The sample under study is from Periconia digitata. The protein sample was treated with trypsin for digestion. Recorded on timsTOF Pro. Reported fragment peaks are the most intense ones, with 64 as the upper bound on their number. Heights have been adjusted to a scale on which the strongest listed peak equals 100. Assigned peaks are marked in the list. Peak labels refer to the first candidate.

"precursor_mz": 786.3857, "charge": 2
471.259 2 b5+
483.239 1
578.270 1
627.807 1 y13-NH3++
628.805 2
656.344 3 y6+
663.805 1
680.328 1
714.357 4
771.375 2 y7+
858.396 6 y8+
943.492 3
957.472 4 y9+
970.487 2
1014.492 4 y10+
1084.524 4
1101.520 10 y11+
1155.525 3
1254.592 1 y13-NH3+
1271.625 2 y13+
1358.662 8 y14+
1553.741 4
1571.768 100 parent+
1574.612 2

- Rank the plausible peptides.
  1. NVSGISGVSN[Deamidated]GSHISR, 98%

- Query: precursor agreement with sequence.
  Theory gives m/z 786.3923; the error is then -8.3 ppm.

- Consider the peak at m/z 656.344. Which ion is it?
  The peak at m/z 656.344 belongs to y6+, i.e. the last 6 residues (GSHISR), charge 1+.

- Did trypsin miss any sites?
  No site was missed.